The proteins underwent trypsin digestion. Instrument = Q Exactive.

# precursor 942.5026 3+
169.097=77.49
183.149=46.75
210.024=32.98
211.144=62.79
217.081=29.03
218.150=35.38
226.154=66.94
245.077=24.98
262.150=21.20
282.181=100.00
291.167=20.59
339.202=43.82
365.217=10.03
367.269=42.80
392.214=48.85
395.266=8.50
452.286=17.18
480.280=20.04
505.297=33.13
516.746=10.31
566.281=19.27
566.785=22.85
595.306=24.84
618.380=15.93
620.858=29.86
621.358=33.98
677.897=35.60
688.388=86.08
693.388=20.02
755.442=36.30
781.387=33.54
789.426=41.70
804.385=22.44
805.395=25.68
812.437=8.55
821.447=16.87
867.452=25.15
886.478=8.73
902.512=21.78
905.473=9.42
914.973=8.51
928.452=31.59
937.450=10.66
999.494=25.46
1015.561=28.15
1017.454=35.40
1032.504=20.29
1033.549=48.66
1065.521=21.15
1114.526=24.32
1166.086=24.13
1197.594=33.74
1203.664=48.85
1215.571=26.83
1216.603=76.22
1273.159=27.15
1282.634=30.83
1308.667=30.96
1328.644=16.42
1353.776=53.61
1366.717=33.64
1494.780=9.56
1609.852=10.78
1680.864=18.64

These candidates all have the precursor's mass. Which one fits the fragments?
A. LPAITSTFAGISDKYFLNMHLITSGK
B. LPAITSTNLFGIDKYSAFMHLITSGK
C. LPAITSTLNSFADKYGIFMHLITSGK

Choose C, LPAITSTLNSFADKYGIFMHLITSGK.

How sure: 99%
Peak annotations:
* 291.167 = y3
* 392.214 = y4
* 505.297 = y5
* 618.380 = y6
* 755.442 = y7
* 886.478 = y8
* 1033.549 = y9
* 1203.664 = y11
* 1366.717 = y12
* 1609.852 = y14
* 1680.864 = y15
* 211.144 = b2
* 282.181 = b3
* 395.266 = b4
* 905.473 = y16-18(2+)
* 183.149 = a2
* 367.269 = a4